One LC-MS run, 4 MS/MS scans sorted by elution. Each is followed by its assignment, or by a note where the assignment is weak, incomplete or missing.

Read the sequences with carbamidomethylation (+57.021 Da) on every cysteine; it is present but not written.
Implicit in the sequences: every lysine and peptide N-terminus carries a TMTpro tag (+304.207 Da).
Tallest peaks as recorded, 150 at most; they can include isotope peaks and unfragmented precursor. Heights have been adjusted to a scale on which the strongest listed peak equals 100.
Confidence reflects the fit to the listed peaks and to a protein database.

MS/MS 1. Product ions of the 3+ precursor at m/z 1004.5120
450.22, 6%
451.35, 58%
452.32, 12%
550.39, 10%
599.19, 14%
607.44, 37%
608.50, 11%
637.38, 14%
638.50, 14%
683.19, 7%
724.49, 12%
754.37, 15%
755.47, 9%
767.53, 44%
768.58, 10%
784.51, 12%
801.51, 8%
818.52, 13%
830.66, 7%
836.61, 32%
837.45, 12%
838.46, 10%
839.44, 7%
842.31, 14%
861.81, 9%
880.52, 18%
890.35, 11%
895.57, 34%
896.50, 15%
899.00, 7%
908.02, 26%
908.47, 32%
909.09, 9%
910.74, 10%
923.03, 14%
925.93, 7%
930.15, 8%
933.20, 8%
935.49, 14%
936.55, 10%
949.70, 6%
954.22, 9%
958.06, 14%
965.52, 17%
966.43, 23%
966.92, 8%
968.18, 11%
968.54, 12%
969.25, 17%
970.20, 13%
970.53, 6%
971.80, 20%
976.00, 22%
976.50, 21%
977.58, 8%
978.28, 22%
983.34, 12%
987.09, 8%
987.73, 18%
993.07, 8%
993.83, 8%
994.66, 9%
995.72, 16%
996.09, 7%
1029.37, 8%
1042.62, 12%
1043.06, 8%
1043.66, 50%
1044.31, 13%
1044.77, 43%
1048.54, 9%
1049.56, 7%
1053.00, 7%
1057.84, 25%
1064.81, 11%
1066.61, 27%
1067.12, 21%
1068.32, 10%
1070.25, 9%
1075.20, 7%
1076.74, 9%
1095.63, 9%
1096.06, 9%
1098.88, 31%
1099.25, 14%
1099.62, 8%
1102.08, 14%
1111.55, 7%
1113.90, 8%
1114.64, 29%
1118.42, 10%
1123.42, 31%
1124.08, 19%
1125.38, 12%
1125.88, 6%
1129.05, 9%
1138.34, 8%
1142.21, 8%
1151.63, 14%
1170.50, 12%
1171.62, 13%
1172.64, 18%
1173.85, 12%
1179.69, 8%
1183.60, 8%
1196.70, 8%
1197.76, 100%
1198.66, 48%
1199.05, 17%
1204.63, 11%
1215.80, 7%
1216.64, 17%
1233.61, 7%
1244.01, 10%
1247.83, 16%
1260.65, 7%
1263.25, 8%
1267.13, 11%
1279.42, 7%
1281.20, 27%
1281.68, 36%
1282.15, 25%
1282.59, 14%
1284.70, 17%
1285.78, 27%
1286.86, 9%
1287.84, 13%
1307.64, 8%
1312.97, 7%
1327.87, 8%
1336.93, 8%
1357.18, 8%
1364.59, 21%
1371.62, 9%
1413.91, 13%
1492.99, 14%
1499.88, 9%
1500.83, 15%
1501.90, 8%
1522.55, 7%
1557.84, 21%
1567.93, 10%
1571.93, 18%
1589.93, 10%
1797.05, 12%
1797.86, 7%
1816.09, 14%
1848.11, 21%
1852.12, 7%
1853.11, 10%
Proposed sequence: TYN[Deamidated]TNAQVPDSAGTATAYLCGVK (confidence 40%) or TYNTN[Deamidated]AQVPDSAGTATAYLCGVK (confidence 30%) or TYNTNAQ[Deamidated]VPDSAGTATAYLCGVK (confidence 20%)
The doubt is over which residue is modified.
Source protein: Alkaline phosphatase (ALPL, A0A1D5R5B1)
Explained peaks (top candidate): 451.35 y1, 452.32 y1 isotope, 550.39 y2, 607.44 y3, 608.50 y3 isotope, 767.53 y4, 768.58 y4 isotope, 784.51 b12 2+, 880.52 y5, 908.47 y15 2+, 949.70 b16 2+, 970.53 b6, 1043.66 y6, 1066.61 b18 2+, 1114.64 y7, 1123.42 b19 2+, 1179.69 b8-H2O, 1197.76 b8, 1198.66 b8 isotope, 1215.80 y8, 1281.20 b22 2+

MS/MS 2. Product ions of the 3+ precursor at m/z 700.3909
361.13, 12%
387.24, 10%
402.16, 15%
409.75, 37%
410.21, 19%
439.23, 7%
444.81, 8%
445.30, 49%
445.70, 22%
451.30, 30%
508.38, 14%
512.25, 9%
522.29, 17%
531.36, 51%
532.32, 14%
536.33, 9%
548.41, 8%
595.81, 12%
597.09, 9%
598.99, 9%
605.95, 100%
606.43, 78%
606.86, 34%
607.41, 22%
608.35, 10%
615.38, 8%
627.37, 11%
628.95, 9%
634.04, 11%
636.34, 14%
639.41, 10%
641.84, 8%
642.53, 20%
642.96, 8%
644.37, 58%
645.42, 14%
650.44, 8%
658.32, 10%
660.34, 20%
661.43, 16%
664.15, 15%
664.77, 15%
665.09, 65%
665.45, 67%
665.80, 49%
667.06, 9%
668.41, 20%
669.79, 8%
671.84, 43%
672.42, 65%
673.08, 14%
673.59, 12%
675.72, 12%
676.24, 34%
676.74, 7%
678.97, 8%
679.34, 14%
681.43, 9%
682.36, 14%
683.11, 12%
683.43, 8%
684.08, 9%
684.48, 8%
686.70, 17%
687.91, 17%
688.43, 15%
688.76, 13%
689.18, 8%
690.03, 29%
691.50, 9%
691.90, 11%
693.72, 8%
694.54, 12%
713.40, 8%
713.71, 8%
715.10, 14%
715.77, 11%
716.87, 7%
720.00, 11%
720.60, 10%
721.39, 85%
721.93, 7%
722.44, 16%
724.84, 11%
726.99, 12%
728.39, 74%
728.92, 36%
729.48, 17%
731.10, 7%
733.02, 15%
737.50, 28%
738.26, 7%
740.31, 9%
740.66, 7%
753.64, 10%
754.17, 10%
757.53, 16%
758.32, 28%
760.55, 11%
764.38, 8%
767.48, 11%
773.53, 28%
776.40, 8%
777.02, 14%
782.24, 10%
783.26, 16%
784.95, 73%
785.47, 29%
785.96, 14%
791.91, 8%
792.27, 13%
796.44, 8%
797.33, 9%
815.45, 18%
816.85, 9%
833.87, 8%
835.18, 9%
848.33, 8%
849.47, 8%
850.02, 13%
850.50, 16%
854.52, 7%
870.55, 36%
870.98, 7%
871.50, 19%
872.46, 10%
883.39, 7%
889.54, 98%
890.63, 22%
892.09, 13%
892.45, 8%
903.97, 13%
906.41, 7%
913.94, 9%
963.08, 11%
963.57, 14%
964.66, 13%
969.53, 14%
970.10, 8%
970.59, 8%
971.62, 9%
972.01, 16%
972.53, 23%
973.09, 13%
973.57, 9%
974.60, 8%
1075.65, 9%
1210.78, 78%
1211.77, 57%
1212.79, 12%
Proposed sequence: ACANPAPGSVILLENLR (confidence 99%)
Modifications: only the fixed ones
Calculated mass: 2098.1529 Da
Error: -1.0 ppm
Bonds covered: 11 of 16
Explained peaks: 522.29 b8 2+, 531.36 y4, 532.32 y4 isotope, 536.33 b2, 605.95 y11 2+, 615.38 b10 2+, 627.37 y5-NH3, 644.37 y5, 645.42 y5 isotope, 671.84 b11 2+, 690.03 y13 2+, 721.39 b4, 728.39 b12 2+, 757.53 y6, 784.95 b13 2+, 849.47 b14 2+, 870.55 y7, 889.54 b6, 890.63 b6 isotope, 906.41 b15 2+, 963.08 b16 2+, 969.53 b7-NH3 or y8, 1210.78 y11, 1211.77 y11 isotope

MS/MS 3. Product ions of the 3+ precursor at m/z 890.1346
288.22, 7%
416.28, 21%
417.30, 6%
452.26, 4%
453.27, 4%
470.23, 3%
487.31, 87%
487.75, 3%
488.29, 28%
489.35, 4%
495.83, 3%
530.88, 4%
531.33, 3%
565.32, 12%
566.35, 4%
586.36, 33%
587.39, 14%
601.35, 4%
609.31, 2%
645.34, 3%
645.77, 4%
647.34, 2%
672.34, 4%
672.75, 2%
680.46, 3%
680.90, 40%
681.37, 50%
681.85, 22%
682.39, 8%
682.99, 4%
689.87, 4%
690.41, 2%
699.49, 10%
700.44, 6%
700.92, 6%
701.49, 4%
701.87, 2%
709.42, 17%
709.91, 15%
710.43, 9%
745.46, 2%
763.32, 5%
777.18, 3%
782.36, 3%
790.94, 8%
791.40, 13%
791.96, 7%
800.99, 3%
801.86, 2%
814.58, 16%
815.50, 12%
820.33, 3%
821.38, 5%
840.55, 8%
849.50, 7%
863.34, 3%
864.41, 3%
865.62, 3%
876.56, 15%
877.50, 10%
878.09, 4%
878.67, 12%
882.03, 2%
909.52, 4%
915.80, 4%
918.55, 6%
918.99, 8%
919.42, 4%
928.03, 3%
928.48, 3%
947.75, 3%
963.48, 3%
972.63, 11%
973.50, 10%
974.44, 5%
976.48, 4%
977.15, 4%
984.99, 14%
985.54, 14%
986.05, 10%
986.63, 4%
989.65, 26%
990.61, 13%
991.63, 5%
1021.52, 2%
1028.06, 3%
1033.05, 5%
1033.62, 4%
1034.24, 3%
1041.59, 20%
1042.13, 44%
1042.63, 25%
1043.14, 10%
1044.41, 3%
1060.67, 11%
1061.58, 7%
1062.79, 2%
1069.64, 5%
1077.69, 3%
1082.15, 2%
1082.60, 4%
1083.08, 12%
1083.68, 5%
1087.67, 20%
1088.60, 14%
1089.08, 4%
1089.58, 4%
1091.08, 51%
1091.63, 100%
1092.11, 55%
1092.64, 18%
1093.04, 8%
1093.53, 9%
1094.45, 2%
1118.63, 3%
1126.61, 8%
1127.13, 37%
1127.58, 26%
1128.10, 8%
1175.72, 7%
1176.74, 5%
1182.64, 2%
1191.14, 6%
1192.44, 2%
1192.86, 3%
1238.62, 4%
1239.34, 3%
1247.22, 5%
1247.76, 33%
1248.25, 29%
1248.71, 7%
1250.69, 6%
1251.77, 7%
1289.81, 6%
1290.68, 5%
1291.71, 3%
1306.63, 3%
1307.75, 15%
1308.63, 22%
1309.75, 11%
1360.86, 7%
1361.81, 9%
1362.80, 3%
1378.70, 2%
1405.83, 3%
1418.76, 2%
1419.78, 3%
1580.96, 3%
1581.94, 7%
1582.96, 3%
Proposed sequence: M[Oxidation]LPTIIADN[Deamidated]AGYDSADLVAQLR (confidence 80%) or M[Oxidation]LPTIIADNAGYDSADLVAQLR isolated at M+1 (confidence 15%)
Explained peaks (top candidate): 288.22 y2, 416.28 y3, 417.30 y3 isotope, 452.26 b1, 487.31 y4, 565.32 b2, 566.35 b2 isotope, 586.36 y5, 587.39 y5 isotope, 680.90 y13-H2O 2+, 689.87 y13 2+, 699.49 y6, 709.91 b11 2+, 745.46 b4-H2O, 791.40 b12 2+, 814.58 y7, 876.56 b5, 877.50 b5 isotope, 918.99 b15-H2O 2+, 972.63 y9, 985.54 b16 2+, 989.65 b6, 990.61 b6 isotope, 1042.13 b17 2+, 1060.67 b7, 1061.58 b7 isotope, 1069.64 y10-H2O, 1087.67 y10, 1088.60 y10 isotope, 1091.63 b18 2+, 1127.13 b19 2+, 1175.72 b8, 1176.74 b8 isotope, 1247.76 b21 2+, 1250.69 y11, 1307.75 y12, 1361.81 b10, 1362.80 b10 isotope, 1378.70 y13, 1418.76 b11, 1581.94 b12, 1582.96 b12 isotope

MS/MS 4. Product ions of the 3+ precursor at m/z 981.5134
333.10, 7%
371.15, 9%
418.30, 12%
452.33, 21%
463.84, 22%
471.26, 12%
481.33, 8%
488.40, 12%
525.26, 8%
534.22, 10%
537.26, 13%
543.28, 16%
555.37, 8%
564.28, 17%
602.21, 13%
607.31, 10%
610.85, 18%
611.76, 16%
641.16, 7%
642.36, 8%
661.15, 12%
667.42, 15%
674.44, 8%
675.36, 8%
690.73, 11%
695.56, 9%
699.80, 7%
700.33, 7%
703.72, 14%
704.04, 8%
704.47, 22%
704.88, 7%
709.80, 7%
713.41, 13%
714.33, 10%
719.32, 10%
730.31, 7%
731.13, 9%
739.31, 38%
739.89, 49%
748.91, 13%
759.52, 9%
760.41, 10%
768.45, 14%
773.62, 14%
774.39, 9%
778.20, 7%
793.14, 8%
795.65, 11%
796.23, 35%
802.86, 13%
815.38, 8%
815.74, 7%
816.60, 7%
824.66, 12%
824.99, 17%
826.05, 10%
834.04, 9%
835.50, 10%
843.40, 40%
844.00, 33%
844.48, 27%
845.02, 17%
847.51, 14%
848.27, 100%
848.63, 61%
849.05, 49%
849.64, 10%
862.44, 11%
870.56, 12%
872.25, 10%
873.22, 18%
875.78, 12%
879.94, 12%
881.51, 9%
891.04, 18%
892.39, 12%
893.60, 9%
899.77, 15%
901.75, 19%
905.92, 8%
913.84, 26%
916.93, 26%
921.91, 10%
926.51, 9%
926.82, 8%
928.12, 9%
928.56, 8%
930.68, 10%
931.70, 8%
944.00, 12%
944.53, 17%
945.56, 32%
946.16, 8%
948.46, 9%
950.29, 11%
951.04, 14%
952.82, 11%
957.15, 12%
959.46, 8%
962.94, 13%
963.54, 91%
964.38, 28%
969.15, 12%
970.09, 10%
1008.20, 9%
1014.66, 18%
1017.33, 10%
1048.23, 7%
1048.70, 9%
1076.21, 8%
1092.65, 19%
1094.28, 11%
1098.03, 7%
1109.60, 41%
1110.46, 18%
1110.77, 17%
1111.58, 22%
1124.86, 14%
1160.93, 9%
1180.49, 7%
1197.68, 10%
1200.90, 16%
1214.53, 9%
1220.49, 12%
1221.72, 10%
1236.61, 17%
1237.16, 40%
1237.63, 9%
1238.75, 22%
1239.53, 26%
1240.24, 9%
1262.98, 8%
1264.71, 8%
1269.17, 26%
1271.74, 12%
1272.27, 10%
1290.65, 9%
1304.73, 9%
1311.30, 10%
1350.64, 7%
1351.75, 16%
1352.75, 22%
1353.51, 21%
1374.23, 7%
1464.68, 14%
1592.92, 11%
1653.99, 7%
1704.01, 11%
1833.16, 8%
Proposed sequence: LPDN[Deamidated]VTFEEGALIEPLSVGIHACR (confidence 70%) or LPDNVTFEEGALIEPLSVGIHACR isolated at M+1 (confidence 5%)
Either deamidation, or the instrument picked a heavier isotope.
Explained peaks (top candidate): 418.30 b1, 525.26 y4-H2O, 543.28 y4, 700.33 y19 3+, 713.41 y6, 739.89 b11 2+, 768.45 y14 2+, 796.23 b12 2+, 844.00 b13-H2O 2+, 928.56 b6-NH3, 945.56 b6, 1109.60 y10, 1110.46 y10 isotope, 1200.90 b20 2+, 1214.53 y22 2+, 1238.75 y11, 1262.98 y23 2+, 1269.17 b21 2+, 1304.73 b22 2+, 1350.64 b9, 1351.75 y12, 1592.92 y15

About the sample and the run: The sample originates from Macaca mulatta. Conditions of this sample: run type: fraction series; material: seminal fluid; mixed conditions: pre-THC, moderate THC, heavy THC and post-discontinuation samples plus pooled reference. Cleavage enzyme: trypsin. Which instrument? Orbitrap Fusion. Low-resolution MS/MS; allow 0.5 m/z on fragment masses.